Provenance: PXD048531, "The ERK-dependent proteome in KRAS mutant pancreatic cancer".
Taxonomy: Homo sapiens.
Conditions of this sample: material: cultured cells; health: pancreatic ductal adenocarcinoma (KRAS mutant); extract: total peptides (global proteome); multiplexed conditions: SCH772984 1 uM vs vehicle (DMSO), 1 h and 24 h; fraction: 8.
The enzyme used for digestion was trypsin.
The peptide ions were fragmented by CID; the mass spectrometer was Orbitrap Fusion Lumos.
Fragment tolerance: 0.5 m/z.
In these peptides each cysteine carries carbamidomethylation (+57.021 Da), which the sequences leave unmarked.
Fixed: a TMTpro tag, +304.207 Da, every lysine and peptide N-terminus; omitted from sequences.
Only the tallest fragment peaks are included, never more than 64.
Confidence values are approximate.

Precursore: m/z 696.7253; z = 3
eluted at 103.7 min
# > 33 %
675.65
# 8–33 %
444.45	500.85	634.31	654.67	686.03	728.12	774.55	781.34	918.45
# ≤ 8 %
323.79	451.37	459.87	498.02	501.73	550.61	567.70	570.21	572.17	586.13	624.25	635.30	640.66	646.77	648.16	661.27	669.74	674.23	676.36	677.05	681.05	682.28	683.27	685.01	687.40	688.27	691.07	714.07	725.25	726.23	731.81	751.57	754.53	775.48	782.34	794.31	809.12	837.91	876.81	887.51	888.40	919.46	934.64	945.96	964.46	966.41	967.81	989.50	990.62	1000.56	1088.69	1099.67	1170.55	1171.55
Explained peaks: 634.31 y5 | 781.34 y6 +F | 918.45 y7 +H | 459.87 y7^2 | 989.50 y8 +A | 1088.69 y9 +V | 774.55 b4 | 887.51 b5 +L | 444.45 b5^2 | 1000.56 b6 +I | 500.85 b6^2 | 1099.67 b7 +V | 654.67 b9^2 +AH | 728.12 b10^2 +F | 635.30 y5 M+1 | 782.34 y6 M+1 | 919.46 y7 M+1 | 990.62 y8 M+1
Sequences that fit:
1. VLEQLIVAHFPM[Oxidation]QSR (0.99)
Matched intensity: 35%; Precursor neutral mass: 2087.154 Da; Order not shown by the fragments: V1-Q4, P11-R15